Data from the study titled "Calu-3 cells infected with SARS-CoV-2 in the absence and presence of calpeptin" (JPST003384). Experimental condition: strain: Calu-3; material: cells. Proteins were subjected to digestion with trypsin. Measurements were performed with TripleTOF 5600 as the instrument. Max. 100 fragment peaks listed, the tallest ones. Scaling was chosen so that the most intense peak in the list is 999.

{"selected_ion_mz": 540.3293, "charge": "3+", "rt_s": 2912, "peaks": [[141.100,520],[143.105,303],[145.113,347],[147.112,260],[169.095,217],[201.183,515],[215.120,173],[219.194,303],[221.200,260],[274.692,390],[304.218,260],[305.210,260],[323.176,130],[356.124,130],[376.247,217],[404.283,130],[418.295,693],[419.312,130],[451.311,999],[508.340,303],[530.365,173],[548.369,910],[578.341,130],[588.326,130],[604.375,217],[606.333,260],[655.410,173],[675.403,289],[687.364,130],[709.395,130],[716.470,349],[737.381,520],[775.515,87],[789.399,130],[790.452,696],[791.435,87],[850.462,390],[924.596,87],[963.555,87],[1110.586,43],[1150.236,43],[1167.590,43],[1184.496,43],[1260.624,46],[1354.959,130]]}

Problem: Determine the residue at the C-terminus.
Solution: K, lysine.

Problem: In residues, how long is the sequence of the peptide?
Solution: 9 residues in total.

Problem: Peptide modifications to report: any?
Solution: Yes, namely an iTRAQ 8-plex tag on the N-terminus and an iTRAQ 8-plex tag on K9.

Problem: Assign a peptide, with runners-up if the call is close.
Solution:
* (itraq8)-IWADIPAPK(itraq8) (prob. 99%)

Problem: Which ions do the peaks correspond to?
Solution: 274.692 y2++ | 305.210 tag ion | 418.295 b1+ | 451.311 y1+ | 548.369 y2+ | 604.375 b2+ | 675.403 b3+ | 716.470 y4+ | 790.452 b4+

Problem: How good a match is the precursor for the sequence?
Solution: From the calculated m/z, 540.3307, an error of -2.7 ppm follows.

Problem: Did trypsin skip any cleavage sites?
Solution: It has none.